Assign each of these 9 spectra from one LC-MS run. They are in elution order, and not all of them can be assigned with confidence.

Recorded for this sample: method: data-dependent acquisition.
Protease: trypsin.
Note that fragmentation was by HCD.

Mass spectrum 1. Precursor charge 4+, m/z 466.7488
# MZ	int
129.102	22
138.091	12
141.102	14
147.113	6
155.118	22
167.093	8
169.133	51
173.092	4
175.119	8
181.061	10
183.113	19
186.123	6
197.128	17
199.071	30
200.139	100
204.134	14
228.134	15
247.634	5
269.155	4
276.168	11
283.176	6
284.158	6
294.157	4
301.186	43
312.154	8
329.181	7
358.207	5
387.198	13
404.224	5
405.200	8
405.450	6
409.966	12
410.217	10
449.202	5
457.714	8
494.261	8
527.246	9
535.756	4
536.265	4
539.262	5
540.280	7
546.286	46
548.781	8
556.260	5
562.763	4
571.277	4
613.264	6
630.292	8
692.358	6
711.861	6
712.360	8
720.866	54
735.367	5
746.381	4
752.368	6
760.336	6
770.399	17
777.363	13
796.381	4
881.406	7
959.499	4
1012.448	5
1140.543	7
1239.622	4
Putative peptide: NIPVGSTVHNVEM(cam)KPGK
Conf.: 0.35
Could also be: NIPVGSTVHNVEMK(cam)PGK (prob. 0.25); NIPVGSTVHNVE(cam)MKPGK (prob. 0.15)
Peak identities for the first candidate: 147.11 = y1; 204.13 = y2; 301.19 = y3; 746.38 = y6; 959.50 = y8; 548.78 = y9^2; 692.36 = y12^2; 720.87 = y13^2; 770.40 = y14^2; 546.29 = y15^3; 409.97 = y15^4; 228.13 = b2; 129.10 = y1-H2O; 186.12 = y2-H2O; 283.18 = y3-H2O; 284.16 = y3-NH3; 711.86 = y13-H2O^2; 200.14 = a2; 169.13 = int PV-CO; 197.13 = int PV; 410.22 = y15^4 13C; 712.36 = y13-H2O^2 13C

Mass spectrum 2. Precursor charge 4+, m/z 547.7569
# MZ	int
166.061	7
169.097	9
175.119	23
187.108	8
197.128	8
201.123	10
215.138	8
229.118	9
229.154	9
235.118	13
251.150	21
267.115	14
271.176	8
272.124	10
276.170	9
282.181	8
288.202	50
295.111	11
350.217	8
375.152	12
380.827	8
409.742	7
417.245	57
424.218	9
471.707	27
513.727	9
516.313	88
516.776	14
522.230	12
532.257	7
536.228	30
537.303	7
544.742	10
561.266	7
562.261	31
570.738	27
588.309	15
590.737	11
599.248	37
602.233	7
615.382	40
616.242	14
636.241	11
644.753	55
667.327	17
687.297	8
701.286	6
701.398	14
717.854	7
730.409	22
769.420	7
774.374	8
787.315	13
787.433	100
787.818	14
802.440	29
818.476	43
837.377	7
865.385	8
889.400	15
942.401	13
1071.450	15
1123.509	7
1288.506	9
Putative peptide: LHVHDENN(-nh3)EC(cam)GIGDVVEIR
Conf.: 0.35
Could also be: LHVHDEN(-nh3)NEC(cam)GIGDVVEIR (prob. 0.35)
Peak identities for the first candidate: 175.12 = y1; 288.20 = y2; 417.25 = y3; 516.31 = y4; 615.38 = y5; 730.41 = y6; 787.43 = y7; 251.15 = b2; 350.22 = b3; 942.40 = b8; 471.71 = b8^2; 1071.45 = b9; 536.23 = b9^2; 616.24 = b10^2; 1288.51 = b11; 644.75 = b11^2; 787.32 = b14^2; 271.18 = y2-NH3; 769.42 = y7-H2O; 636.24 = b11-NH3^2; 201.12 = int VE-CO; 229.12 = int VE; 272.12 = int GDV; 787.82 = b14^2 13C

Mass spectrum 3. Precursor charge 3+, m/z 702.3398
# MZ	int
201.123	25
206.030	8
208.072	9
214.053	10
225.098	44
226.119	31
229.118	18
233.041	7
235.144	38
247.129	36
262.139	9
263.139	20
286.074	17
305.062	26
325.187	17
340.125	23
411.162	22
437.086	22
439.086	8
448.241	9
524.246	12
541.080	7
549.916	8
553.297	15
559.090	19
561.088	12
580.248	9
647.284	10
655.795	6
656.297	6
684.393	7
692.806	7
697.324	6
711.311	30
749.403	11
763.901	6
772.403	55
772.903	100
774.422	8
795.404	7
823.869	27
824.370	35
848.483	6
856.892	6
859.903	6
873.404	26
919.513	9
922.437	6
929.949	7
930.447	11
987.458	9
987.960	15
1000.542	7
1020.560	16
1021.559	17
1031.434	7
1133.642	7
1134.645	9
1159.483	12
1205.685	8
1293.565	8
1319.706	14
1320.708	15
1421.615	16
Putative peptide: VYAGN(deam)EHNHAAQQPQVLDI
Conf.: 0.30
Could also be: VYAGNEHN(deam)HAAQQPQVLDI (prob. 0.30); VYAGNEHNHAAQ(deam)QPQVLDI (prob. 0.25)
Peak identities for the first candidate: 247.13 = y2; 684.39 = y6; 263.14 = b2; 1293.57 = b12; 647.28 = b12^2; 1421.62 = b13; 711.31 = b13^2; 823.87 = b15^2; 873.40 = b16^2; 929.95 = b17^2; 987.46 = b18^2; 229.12 = y2-H2O; 235.14 = a2; 325.19 = int PQV; 553.30 = int PQVLD; 824.37 = b15^2 13C; 930.45 = b17^2 13C; 987.96 = b18^2 13C

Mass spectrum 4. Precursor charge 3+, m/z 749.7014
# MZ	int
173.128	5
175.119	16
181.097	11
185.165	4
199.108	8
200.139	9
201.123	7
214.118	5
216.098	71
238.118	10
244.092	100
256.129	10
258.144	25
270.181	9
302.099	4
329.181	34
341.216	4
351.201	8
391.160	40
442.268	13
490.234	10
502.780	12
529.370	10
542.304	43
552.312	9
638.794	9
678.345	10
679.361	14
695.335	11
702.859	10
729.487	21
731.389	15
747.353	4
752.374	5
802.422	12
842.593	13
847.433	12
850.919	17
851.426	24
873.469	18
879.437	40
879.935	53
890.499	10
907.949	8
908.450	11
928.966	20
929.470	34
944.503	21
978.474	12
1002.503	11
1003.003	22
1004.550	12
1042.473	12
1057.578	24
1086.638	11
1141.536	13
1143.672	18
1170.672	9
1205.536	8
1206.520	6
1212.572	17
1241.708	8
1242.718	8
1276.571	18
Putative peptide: (cam)-DAFVGPTLIAYSM(ox)EHPGAAAR
Conf.: 0.50
Could also be: D(cam)AFVGPTLIAYSM(ox)EHPGAAAR (prob. 0.20)
Peak identities for the first candidate: 175.12 = y1; 542.30 = y6; 679.36 = y7; 1042.47 = y10; 1205.54 = y11; 1276.57 = y12; 638.79 = y12^2; 695.34 = y13^2; 850.92 = y16^2; 879.44 = y17^2; 928.97 = y18^2; 1002.50 = y19^2; 244.09 = b2; 391.16 = b3; 490.23 = b4; 978.47 = y10-CH4SO; 1141.54 = y11-CH4SO; 1212.57 = y12-CH4SO; 847.43 = y17-CH4SO^2; 216.10 = a2; 181.10 = int PT-H2O; 199.11 = int PT; 214.12 = int AAA; 238.12 = int GPT-H2O; 256.13 = int GPT; 851.43 = y16^2 13C; 879.94 = y17^2 13C; 929.47 = y18^2 13C; 1003.00 = y19^2 13C

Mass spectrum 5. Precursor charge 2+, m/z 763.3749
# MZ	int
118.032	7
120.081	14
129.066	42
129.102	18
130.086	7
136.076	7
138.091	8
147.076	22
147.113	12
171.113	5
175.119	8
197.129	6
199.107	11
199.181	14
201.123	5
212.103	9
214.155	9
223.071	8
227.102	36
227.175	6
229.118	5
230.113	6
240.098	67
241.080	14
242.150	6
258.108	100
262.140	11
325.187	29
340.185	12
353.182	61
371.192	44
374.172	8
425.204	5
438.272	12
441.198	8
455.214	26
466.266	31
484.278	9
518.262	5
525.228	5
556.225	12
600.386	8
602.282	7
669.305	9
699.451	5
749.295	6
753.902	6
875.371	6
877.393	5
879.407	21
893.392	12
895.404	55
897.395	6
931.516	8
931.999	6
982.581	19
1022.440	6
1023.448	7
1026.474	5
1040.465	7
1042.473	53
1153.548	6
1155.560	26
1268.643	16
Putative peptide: unidentified

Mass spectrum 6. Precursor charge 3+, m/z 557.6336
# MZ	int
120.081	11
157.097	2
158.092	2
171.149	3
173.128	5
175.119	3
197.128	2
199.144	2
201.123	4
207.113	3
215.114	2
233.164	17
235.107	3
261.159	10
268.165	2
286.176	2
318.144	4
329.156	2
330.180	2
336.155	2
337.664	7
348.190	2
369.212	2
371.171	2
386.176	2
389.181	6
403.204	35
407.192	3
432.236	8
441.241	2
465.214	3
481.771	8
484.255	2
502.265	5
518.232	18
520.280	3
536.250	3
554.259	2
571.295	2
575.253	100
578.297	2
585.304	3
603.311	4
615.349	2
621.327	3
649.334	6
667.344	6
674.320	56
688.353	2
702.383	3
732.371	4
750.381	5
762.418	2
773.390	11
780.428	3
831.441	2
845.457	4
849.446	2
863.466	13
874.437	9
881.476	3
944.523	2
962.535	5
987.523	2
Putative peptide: IFSFTALTVVGNGEGR isolated at M+3
Conf.: 0.90
Bonds covered: 6 of 15
Peak identities: 175.12 = y1; 261.16 = b2; 348.19 = b3; 667.34 = b6; 780.43 = b7; 881.48 = b8; 158.09 = y1-NH3; 215.11 = y2-NH3; 336.16 = y7-NH3^2; 330.18 = b3-H2O; 578.30 = b5-H2O; 649.33 = b6-H2O; 762.42 = b7-H2O; 863.47 = b8-H2O; 962.54 = b9-H2O; 233.16 = a2; 268.17 = int TAL-H2O; 286.18 = int TAL; 407.19 = int SFTA; 120.08 = F immonium

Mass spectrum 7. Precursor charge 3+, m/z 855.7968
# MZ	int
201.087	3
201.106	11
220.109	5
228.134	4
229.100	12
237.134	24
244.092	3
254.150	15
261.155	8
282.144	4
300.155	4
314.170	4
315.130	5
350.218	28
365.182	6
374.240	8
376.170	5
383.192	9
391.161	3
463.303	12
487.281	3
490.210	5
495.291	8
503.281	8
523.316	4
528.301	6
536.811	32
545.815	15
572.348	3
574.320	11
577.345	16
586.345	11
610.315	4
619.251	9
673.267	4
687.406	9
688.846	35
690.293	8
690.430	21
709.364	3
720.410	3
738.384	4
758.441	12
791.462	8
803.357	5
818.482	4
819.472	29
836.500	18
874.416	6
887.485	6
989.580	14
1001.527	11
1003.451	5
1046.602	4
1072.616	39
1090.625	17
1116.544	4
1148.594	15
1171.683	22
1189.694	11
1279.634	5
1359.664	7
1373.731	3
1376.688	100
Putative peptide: none found

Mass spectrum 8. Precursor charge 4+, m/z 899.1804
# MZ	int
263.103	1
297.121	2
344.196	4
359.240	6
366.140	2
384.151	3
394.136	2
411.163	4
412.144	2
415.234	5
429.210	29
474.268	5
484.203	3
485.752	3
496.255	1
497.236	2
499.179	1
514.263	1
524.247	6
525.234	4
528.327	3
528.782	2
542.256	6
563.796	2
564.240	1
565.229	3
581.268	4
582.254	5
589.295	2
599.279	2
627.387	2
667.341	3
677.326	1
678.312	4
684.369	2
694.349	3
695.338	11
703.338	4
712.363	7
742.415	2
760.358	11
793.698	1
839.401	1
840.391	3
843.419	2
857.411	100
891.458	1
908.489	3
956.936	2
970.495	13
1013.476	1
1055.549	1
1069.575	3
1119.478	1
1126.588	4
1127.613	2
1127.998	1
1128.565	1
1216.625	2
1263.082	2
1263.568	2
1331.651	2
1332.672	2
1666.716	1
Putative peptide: EANNLGIPVFAIVDTNSDPDGVDFVIPGNDDAIR, carrying an aluminium ion in place of three protons (+23.958 Da) at an undetermined site
Conf.: 0.40
Peak identities: 359.24 = y3; 474.27 = y4; 589.30 = y5; 703.34 = y6; 760.36 = y7; 857.41 = y8; 429.21 = y8^2; 970.50 = y9; 485.75 = y9^2; 1216.63 = y11; 678.31 = y12^2; 542.26 = b5; 599.28 = b6; 712.36 = b7; 908.49 = b9; 1055.55 = b10; 1126.59 = b11; 839.40 = y8-H2O; 840.39 = y8-NH3; 1119.48 = y21-H2O^2; 297.12 = b3-H2O; 411.16 = b4-H2O; 412.14 = b4-NH3; 524.25 = b5-H2O; 525.23 = b5-NH3; 581.27 = b6-H2O; 582.25 = b6-NH3; 694.35 = b7-H2O; 695.34 = b7-NH3; 891.46 = b9-NH3; 514.26 = a5; 684.37 = a7; 344.20 = int PVF; 384.15 = int PGND; 415.23 = int PVFA; 499.18 = int PGNDD; 627.39 = int PVFAIV

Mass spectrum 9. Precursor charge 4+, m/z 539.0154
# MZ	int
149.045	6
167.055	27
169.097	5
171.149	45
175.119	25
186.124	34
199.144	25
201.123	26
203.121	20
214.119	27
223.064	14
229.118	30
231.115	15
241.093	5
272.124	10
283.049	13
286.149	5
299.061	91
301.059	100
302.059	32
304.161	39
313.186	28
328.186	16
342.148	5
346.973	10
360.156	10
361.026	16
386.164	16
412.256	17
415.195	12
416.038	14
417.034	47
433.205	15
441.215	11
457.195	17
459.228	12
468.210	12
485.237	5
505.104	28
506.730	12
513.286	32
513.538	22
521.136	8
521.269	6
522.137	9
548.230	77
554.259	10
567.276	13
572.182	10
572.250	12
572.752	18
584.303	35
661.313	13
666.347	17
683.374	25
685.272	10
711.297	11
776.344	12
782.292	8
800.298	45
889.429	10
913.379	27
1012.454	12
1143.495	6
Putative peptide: VVNVGDVVEVMVLDIDEER, carrying an aluminium ion in place of three protons (+23.958 Da) at an undetermined site
Conf.: 0.90
Peak identities: 175.12 = y1; 304.16 = y2; 433.21 = y3; 548.23 = y4; 661.31 = y5; 800.30 = y6; 913.38 = y7; 457.20 = y7^2; 1012.45 = y8; 506.73 = y8^2; 1143.50 = y9; 572.25 = y9^2; 199.14 = b2; 313.19 = b3; 412.26 = b4; 584.30 = b6; 683.37 = b7; 286.15 = y2-H2O; 415.20 = y3-H2O; 782.29 = y6-H2O; 567.28 = b6-NH3; 666.35 = b7-NH3; 171.15 = a2; 272.12 = int VGD; 328.19 = int VVE; 342.15 = int EVM-H2O; 360.16 = int EVM; 386.16 = int NVGD; 459.23 = int VEVM